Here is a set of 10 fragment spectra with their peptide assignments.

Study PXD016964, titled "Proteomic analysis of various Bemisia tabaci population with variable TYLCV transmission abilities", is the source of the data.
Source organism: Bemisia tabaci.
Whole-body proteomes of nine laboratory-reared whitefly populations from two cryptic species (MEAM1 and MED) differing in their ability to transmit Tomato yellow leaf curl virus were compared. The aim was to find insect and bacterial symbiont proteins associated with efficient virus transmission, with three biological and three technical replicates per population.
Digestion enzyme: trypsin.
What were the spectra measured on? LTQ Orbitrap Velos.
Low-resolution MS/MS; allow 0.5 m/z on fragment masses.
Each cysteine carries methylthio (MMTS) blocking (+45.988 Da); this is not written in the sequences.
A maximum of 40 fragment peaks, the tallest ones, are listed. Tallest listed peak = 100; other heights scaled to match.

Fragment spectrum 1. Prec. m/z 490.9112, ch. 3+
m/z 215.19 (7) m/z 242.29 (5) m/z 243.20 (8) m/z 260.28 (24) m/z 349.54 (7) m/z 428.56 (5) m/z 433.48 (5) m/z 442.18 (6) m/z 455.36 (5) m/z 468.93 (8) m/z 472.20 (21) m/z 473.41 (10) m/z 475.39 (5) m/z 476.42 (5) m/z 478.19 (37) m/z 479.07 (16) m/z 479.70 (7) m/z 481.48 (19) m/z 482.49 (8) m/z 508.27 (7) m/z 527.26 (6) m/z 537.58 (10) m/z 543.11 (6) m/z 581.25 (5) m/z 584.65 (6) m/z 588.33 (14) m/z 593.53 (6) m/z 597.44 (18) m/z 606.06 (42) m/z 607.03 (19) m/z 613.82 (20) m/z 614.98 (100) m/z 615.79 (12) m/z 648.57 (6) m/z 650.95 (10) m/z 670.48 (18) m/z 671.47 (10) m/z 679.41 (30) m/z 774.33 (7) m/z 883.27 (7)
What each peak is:
* 260.28 = y2 +IK
* 588.33 = y5 +VND
* 774.33 = y6 +W
* 614.98 = y10++
* 679.41 = y11++ +E
* 243.20 = b2 +LE
* 481.48 = b4 +TH
* 883.27 = b7 +TDW
* 442.18 = b7++
* 242.29 = y2-H2O
* 472.20 = y4-NH3
* 670.48 = y11-H2O++
* 597.44 = b10-H2O++
* 215.19 = a2
* 606.06 = b10++ or y10-H2O++
* 482.49 = b4 isotope
Candidate sequences: {"LETHTDWVNDIK": "very high"}
Calculated monoisotopic mass: 1469.7151 Da
Precursor error: -2.2 ppm
Neutral mass: 1469.712 Da

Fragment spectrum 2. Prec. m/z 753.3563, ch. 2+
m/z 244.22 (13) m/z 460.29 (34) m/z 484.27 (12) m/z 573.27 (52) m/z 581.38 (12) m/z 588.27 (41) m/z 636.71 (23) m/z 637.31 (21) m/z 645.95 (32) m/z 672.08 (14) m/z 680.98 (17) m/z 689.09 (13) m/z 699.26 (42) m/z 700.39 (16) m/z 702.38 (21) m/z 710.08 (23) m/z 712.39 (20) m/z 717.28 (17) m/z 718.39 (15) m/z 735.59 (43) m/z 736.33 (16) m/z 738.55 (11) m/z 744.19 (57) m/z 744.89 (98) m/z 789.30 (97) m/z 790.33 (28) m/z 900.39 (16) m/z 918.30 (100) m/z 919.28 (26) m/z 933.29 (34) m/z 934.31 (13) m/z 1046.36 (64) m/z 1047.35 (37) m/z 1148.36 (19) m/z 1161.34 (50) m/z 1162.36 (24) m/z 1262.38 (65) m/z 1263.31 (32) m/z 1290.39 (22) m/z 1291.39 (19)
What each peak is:
* 244.22 = y2 +PK
* 573.27 = y5 +SQN
* 702.38 = y6 +E
* 789.30 = y7 +S
* 918.30 = y8 +E
* 1046.36 = y9 +K
* 1161.34 = y10 +D
* 581.38 = y10++
* 1290.39 = y11 +E
* 645.95 = y11++
* 710.08 = y12++ +K
* 460.29 = b4
* 588.27 = b5 +K
* 717.28 = b6 +E
* 933.29 = b8 +SE
* 1148.36 = b10 +SQ
* 1262.38 = b11 +N
* 900.39 = y8-H2O
* 636.71 = y11-H2O++
* 699.26 = b6-H2O
* 744.19 = parent-H2O++
* 700.39 = b6-H2O isotope
* 790.33 = y7 isotope
* 919.28 = y8 isotope
* 934.31 = b8 isotope
* 1047.35 = y9 isotope
* 1162.36 = y10 isotope
* 1263.31 = b11 isotope
* 1291.39 = y11 isotope
Candidate sequences: {"SKEDKESESQNPK": "very high"}
Calculated monoisotopic mass: 1504.7005 Da
Precursor error: -1.6 ppm
Neutral mass: 1504.698 Da

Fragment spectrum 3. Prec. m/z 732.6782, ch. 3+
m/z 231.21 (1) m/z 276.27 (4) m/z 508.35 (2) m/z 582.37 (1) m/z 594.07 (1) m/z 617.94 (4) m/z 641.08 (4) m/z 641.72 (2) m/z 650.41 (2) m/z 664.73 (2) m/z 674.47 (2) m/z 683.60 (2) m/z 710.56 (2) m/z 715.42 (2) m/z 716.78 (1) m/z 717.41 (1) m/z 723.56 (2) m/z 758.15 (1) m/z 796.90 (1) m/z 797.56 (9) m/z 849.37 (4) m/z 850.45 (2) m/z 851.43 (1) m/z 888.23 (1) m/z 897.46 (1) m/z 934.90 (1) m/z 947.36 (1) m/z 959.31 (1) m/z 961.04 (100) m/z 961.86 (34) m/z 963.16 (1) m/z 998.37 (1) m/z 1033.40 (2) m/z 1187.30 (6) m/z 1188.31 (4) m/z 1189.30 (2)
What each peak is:
* 508.35 = y4
* 849.37 = y7 +DPE
* 961.04 = y16++
* 276.27 = b2 +FK
* 617.94 = b10++
* 674.47 = b11++ +L
* 850.45 = y7 isotope
Candidate sequences: {"FKPCFVEEHALDPEIYGR": "high"}
Calculated monoisotopic mass: 2195.0180 Da
Precursor error: -2.4 ppm
Neutral mass: 2195.013 Da

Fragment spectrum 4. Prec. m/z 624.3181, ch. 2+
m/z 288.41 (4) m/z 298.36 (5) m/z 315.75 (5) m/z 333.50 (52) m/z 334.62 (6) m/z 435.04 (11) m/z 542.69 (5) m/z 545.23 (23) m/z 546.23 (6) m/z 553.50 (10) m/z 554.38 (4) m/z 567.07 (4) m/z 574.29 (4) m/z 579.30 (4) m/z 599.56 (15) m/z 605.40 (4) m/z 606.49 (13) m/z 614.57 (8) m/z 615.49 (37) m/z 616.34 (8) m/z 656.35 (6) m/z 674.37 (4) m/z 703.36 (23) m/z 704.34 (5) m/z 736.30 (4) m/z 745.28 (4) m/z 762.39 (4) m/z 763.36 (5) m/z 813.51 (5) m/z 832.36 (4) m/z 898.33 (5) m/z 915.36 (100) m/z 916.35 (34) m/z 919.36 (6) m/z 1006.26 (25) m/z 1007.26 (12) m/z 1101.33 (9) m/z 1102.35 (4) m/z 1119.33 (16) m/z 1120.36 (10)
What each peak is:
* 333.50 = y2 +WK
* 545.23 = y4 +PD
* 674.37 = y5 +E
* 745.28 = y6 +A
* 832.36 = y7 +S
* 919.36 = y8 +S
* 1006.26 = y9 +S
* 1119.33 = y10 +L
* 574.29 = b6
* 703.36 = b7 +E
* 915.36 = b9 +PD
* 1101.33 = b10 +W
* 656.35 = y5-H2O
* 898.33 = b9-NH3
* 615.49 = parent-H2O++
* 704.34 = b7 isotope
* 916.35 = b9 isotope
* 1007.26 = y9 isotope
* 1120.36 = y10 isotope
Candidate sequences: {"KLSSSAEPDWK": "very high"}
Calculated monoisotopic mass: 1246.6194 Da
Precursor error: +1.8 ppm
Neutral mass: 1246.622 Da

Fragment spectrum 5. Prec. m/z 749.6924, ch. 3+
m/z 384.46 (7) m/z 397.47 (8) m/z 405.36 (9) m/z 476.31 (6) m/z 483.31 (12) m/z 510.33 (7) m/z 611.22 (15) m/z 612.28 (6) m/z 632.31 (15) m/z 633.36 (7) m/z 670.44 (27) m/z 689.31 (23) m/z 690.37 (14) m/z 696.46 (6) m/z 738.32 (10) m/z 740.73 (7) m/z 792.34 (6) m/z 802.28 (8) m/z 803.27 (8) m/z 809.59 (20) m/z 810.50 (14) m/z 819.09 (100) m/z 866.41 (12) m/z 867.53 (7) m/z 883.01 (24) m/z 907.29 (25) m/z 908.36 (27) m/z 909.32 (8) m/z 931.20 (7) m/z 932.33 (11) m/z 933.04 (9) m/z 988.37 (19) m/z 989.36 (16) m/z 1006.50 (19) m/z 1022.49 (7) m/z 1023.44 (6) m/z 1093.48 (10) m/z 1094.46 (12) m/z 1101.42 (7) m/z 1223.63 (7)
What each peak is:
* 907.29 = y8
* 1006.50 = y9 +V
* 670.44 = y12++ +FAD
* 819.09 = y15++ +PTV
* 883.01 = y16++ +Q
* 932.33 = y17++ +V
* 483.31 = b4
* 611.22 = b5 +Q
* 405.36 = b7++ +PT
* 988.37 = y9-H2O
* 1223.63 = b11-H2O
* 908.36 = b8 or b16++
Candidate sequences: {"GYYVQPTVFADVDDNMTIAK": "high"}
Calculated monoisotopic mass: 2246.0565 Da
Precursor error: -0.5 ppm
Neutral mass: 2246.055 Da

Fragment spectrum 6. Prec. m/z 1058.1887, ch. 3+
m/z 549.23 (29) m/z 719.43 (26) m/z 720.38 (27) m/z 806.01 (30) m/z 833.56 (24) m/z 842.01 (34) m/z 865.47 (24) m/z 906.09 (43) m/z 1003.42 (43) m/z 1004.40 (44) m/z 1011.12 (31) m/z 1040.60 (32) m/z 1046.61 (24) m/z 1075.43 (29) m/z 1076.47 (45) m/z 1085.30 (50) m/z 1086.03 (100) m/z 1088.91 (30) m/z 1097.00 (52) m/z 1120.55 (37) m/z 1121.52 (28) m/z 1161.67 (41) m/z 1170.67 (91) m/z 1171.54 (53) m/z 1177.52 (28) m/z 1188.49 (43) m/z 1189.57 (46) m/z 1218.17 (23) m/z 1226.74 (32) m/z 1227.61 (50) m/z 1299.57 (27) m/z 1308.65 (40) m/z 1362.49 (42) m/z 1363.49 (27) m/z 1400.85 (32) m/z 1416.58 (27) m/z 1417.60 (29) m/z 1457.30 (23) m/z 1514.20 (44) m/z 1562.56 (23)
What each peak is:
* 865.47 = y8
* 1120.55 = y11 +PGT
* 1177.52 = y12 +G
* 806.01 = y16++
* 906.09 = y18++ +EA
* 1085.30 = y21++ +DMI
* 1170.67 = y23++ +GL
* 1308.65 = y25++ +YL
* 833.56 = b7
* 1003.42 = b9 +GL
* 1362.49 = b12 +DMI
* 1562.56 = b14 +EA
* 1075.43 = b20++
* 1400.85 = b27++
* 1457.30 = b28++ +L
* 1514.20 = b29++ +I
* 1218.17 = y24-H2O++
* 720.38 = b6 or y14++
* 1121.52 = y11 isotope
* 1363.49 = b12 isotope
Candidate sequences: {"LSNLEYLGLDMIEAGNDFGPGTSYGNALIK": "high"}
Calculated monoisotopic mass: 3171.5434 Da
Precursor error: +0.3 ppm
Neutral mass: 3171.544 Da

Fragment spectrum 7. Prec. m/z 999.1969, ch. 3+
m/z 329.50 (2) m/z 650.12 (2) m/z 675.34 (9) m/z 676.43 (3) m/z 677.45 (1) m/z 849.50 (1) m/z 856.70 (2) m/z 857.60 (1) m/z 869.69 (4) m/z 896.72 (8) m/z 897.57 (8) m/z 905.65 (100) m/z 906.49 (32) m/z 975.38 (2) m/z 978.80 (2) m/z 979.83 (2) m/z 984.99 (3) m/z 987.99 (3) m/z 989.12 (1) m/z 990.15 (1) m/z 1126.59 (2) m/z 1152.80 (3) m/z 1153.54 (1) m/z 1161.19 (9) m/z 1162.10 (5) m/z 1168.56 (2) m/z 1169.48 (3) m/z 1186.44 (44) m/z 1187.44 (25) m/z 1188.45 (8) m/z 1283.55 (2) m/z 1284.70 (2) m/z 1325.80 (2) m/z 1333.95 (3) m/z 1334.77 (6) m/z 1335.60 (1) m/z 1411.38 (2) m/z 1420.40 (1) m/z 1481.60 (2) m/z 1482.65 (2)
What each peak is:
* 675.34 = y6
* 1186.44 = y11
* 650.12 = b12++
* 905.65 = b17++
* 1161.19 = b22++
* 1169.48 = y11-NH3
* 896.72 = b17-H2O++
* 676.43 = y6 isotope
* 1187.44 = y11 isotope
Candidate sequences: {"RGDVLSAWSGIRPLVSDPNKGDTQSIAR": "high"}
Calculated monoisotopic mass: 2994.5635 Da
Precursor error: +1.8 ppm
Neutral mass: 2994.569 Da

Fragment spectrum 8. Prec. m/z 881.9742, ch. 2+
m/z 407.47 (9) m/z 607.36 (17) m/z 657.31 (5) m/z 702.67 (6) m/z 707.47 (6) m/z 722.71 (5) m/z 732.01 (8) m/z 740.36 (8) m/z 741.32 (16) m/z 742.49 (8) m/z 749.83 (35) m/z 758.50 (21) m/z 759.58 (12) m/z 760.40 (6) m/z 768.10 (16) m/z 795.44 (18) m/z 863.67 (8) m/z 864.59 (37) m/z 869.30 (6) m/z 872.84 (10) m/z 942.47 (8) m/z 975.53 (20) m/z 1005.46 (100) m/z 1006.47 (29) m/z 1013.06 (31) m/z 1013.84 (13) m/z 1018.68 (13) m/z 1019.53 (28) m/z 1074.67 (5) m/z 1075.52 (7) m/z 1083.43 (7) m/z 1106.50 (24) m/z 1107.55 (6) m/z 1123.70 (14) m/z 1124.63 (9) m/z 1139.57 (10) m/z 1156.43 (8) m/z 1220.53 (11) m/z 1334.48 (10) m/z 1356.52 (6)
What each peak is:
* 607.36 = y5
* 795.44 = y7 +GM
* 1005.46 = y9 +PL
* 1106.50 = y10 +T
* 1220.53 = y11 +N
* 1334.48 = y12 +N
* 768.10 = y14++ +LS
* 657.31 = b6
* 758.50 = b7 +T
* 1156.43 = b11
* 1356.52 = b13 +SI
* 740.36 = b7-H2O
* 741.32 = b7-NH3
* 1139.57 = b11-NH3
* 872.84 = parent-H2O++
* 742.49 = b7-NH3 isotope
* 759.58 = b7 isotope
* 1006.47 = y9 isotope
* 1107.55 = y10 isotope
Candidate sequences: {"LDLSNNTPLGMSIFLK": "very high"}
Calculated monoisotopic mass: 1761.9335 Da
Precursor error: +0.2 ppm
Neutral mass: 1761.934 Da

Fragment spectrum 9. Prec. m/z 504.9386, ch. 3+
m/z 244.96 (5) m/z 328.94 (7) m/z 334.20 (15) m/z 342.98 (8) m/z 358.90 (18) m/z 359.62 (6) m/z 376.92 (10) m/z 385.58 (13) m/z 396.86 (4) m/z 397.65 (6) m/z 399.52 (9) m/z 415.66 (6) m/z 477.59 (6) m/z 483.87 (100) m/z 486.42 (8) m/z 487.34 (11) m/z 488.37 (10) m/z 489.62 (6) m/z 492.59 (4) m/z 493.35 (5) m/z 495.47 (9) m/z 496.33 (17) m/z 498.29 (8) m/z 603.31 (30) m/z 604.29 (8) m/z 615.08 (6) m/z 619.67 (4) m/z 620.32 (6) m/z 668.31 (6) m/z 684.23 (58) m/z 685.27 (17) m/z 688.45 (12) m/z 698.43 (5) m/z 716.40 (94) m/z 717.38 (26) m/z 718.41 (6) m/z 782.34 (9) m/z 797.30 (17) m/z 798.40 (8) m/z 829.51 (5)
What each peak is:
* 603.31 = y5
* 716.40 = y6 +I
* 358.90 = y6++
* 829.51 = y7 +I
* 615.08 = y10++ +VNW
* 688.45 = y11++ +M[+15.9949]
* 498.29 = b4
* 684.23 = b5 +W
* 797.30 = b6 +I
* 399.52 = b6++
* 698.43 = y6-H2O
* 604.29 = y5 isotope
* 685.27 = b5 isotope
* 717.38 = y6 isotope
* 798.40 = b6 isotope
Candidate sequences: {"HM[+15.9949]VNWIIDNVKK": "very high"}
Calculated monoisotopic mass: 1511.7919 Da
Precursor error: +1.4 ppm
Neutral mass: 1511.794 Da

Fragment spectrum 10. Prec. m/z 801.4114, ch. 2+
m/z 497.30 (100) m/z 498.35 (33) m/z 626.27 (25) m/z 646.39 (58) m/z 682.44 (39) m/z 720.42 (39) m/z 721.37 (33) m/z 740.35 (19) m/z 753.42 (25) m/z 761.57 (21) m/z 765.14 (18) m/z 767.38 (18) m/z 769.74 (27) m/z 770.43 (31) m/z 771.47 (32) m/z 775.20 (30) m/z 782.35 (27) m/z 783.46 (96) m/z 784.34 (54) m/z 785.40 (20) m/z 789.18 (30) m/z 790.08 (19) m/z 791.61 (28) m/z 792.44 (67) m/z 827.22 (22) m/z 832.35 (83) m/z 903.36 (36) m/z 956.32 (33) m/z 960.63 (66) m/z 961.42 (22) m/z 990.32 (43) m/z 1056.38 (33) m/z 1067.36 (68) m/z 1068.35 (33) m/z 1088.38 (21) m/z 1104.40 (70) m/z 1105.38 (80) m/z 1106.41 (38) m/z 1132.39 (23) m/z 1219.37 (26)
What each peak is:
* 646.39 = y6
* 775.20 = y7 +E
* 832.35 = y8 +G
* 903.36 = y9 +A
* 990.32 = y10 +S
* 1104.40 = y11 +N
* 770.43 = b8
* 827.22 = b9 +G
* 956.32 = b10 +E
* 753.42 = b8-NH3
* 792.44 = parent-H2O++
Candidate sequences: {"AAELLNSAGEGSLDVR": "high"}
Calculated monoisotopic mass: 1600.8057 Da
Precursor error: +1.6 ppm
Neutral mass: 1600.808 Da